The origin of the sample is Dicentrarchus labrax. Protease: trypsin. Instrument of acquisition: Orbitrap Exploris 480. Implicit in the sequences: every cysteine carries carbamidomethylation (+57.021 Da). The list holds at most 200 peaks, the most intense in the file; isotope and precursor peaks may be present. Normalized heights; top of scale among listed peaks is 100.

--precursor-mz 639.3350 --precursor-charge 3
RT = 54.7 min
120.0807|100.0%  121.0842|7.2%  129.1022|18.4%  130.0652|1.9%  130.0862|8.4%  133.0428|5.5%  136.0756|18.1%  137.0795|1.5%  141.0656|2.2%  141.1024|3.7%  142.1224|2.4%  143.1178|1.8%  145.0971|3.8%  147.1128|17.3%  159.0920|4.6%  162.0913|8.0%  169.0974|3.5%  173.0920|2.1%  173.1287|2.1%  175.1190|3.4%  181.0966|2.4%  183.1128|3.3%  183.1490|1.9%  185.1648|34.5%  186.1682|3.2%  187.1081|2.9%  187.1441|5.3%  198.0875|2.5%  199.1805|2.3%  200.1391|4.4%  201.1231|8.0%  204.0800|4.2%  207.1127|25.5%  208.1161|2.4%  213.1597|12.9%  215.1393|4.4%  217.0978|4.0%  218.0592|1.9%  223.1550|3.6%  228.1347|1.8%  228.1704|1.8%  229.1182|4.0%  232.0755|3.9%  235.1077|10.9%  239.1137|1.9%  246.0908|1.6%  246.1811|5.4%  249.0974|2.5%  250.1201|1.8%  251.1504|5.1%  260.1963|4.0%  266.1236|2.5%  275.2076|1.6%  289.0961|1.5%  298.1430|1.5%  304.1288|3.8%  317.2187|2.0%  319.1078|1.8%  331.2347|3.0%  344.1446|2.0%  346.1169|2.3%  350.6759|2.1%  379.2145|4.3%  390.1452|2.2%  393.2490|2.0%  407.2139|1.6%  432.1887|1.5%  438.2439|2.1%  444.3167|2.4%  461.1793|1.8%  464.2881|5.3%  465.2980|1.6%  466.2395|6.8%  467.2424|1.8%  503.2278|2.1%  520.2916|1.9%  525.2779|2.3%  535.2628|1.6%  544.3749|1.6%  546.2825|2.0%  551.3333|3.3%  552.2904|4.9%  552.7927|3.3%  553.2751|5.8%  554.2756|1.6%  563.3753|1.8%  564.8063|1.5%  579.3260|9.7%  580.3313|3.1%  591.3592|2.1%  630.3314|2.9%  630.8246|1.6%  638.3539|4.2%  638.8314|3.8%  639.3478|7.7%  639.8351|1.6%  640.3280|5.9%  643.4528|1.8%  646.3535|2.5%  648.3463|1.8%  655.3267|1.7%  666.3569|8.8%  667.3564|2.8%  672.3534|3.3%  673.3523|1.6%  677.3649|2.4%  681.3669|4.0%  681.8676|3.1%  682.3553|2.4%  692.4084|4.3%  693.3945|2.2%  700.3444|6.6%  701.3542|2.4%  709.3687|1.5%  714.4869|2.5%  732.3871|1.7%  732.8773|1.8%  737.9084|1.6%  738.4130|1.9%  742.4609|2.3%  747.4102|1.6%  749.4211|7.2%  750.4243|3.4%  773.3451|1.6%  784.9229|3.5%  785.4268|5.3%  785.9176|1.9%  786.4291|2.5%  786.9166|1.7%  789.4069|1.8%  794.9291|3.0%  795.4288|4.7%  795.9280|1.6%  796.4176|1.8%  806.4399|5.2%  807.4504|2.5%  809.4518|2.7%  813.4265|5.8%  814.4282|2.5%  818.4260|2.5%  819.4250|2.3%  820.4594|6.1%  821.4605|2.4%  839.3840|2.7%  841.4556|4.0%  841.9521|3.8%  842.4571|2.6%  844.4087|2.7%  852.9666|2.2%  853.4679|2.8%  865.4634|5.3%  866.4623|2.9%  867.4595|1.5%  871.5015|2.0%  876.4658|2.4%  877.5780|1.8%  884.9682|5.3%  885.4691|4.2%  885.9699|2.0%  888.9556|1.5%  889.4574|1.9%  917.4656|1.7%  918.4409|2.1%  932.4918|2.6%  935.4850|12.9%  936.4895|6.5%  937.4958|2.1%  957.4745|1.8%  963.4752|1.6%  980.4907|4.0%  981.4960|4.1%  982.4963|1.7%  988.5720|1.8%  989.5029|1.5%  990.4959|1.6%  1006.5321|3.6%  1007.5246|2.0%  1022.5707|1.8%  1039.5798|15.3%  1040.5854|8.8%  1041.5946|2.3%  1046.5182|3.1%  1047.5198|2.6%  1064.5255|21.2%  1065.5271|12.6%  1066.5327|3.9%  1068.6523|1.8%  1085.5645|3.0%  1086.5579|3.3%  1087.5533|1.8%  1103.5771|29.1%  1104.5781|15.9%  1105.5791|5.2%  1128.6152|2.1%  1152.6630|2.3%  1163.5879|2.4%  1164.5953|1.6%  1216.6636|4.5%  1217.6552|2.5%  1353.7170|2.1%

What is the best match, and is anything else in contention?
FSSLQHLPAENTM[Oxidation]LALK - very high, 99%

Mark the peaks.
120.0807 imm F, 121.0842 imm F iso1, 129.1022 y1-18, 130.0862 y1-17, 141.1024 internal PA-28, 147.1128 y1, 169.0974 internal PA, 173.1287 internal SL-28, 183.1128 internal SL-18, 201.1231 internal SL, 207.1127 a2, 208.1161 a2 iso1, 217.0978 b2-18, 223.1550 internal HL-28, 235.1077 b2, 251.1504 internal HL, 260.1963 y2, 266.1236 internal QH, 304.1288 b3-18, 331.2347 y3, 350.6759 b6^2+, 407.2139 b7^2+, 444.3167 y4, 466.2395 internal SLQH, 467.2424 internal SLQH iso1, 520.2916 y10-64^2+, 552.2904 y10^2+, 552.7927 y10^2+ iso1, 591.3592 y5, 677.3649 y12^2+, 692.4084 y6, 700.3444 b6, 701.3542 b6 iso1, 732.3871 y13-18^2+, 732.8773 y13-17^2+, 785.4268 a7, 786.4291 a7 iso1, 789.4069 y7-17, 795.4288 b7-18, 806.4399 y7, 807.4504 y7 iso1, 809.4518 y15-64^2+, 813.4265 b7, 814.4282 b7 iso1, 841.4556 y15^2+, 841.9521 y15^2+ iso1, 842.4571 y15^2+ iso2, 852.9666 y16-64^2+, 853.4679 y16-64^2+ iso1, 876.4658 y16-17^2+, 884.9682 y16^2+, 885.4691 y16^2+ iso1, 885.9699 y16^2+ iso2, 917.4656 y8-18, 935.4850 y8, 936.4895 y8 iso1, 937.4958 y8 iso2, 989.5029 y9-17, 1006.5321 y9, 1039.5798 y10-64, 1040.5854 y10-64 iso1, 1041.5946 y10-64 iso2, 1085.5645 y10-18, 1086.5579 y10-17, 1087.5533 y10-17 iso1, 1103.5771 y10, 1104.5781 y10 iso1, 1105.5791 y10 iso2, 1152.6630 y11-64, 1216.6636 y11, 1353.7170 y12

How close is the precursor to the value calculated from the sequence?
That is an error of -2.2 ppm, since the calculated m/z is 639.3364.

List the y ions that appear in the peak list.
y1, y2, y3, y4, y5, y6, y7, y8, y9, y10, y11, y12, y15 and y16.

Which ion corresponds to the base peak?
Assignment for m/z 120.0807: imm F, i.e. the immonium ion of phenylalanine.